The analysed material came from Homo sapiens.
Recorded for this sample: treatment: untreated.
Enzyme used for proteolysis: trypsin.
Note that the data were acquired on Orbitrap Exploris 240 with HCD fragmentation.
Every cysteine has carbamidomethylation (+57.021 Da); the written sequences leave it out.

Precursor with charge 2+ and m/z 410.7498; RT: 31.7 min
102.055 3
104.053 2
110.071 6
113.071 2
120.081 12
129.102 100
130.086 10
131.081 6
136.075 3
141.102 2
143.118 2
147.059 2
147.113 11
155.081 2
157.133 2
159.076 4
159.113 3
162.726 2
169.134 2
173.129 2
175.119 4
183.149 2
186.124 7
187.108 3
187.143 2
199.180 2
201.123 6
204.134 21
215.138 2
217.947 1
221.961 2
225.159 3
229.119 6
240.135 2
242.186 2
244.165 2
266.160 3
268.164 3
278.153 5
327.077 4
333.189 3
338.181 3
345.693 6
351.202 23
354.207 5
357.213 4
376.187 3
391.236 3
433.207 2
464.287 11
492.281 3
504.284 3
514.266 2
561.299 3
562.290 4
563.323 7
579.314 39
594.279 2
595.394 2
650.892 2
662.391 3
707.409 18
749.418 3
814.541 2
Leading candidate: LKDLFGK
Assignment confidence: 0.99
Other possibilities: none in contention
Chemical formula: C39H65N9O10
Monoisotopic mass: 819.4854 Da
Precursor error: -0.5 ppm
Bond coverage: 6 of 6
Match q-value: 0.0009
Neutral mass: 819.485 Da
Residues whose order the peaks leave open: none
Ion assignments: y(1)-H2O 129.102, y(5) 579.314, y(3) 351.202, y(2) 204.134, y(6) 707.409, F immonium 120.081, y(1) 147.113, y(4) 464.287, y(1)-NH3 130.086, y(2)-H2O 186.124, DL-CO internal 201.123, DL internal 229.119, y(6)-NH3++ 345.693, y(6)++ 354.207, y(5)-NH3 562.290, b(3) 357.213, y(2)-NH3 187.108, y(5)-H2O 561.299, y(3)-H2O 333.189, KDLF internal 504.284, b(2)-NH3 225.159, DLF internal 376.187, b(2) 242.186, DLFG internal 433.207